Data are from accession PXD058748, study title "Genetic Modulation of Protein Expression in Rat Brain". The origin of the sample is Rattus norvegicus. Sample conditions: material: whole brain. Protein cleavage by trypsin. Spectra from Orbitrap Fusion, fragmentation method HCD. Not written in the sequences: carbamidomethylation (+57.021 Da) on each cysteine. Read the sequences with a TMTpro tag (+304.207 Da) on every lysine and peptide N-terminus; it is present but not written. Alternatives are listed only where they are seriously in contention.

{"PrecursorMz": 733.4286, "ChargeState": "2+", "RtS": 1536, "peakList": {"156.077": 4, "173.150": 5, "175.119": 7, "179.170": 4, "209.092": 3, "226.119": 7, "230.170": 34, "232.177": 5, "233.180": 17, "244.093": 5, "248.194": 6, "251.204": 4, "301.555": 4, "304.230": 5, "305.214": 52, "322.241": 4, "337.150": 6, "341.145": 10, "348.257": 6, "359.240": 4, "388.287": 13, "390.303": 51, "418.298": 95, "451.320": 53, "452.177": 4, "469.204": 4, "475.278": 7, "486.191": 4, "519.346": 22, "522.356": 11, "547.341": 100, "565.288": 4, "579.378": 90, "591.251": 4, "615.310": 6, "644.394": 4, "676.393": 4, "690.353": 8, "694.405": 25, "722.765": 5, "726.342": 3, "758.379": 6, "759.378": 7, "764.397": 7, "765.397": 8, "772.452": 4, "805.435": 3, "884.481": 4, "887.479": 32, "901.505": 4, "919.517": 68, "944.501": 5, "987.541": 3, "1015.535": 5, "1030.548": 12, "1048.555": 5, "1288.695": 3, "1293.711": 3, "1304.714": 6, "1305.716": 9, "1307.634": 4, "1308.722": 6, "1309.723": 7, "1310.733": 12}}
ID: LEPQDGAK (0.99)
Theoretical neutral mass: 1464.8433 Da
Matched intensity: 72%
Bond coverage: 7 of 7
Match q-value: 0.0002
Measured neutral mass: 1464.843 Da
Order taken from the database: none
Fragment annotation:
226.119: internal PQ
244.093: internal QD
305.214: whole tag
341.145: internal PQD
390.303: a(1)
418.298: b(1)
451.320: y(1)
469.204: internal PQDGA
519.346: a(2)
522.356: y(2)
547.341: b(2)
579.378: y(3)
644.394: b(3)
676.393: y(4)-H2O
694.405: y(4)
772.452: b(4)
805.435: y(5)-NH3
887.479: b(5)
901.505: y(6)-H2O
919.517: y(6)
944.501: b(6)
987.541: a(7)
1015.535: b(7)
1030.548: y(7)-H2O
1048.555: y(7)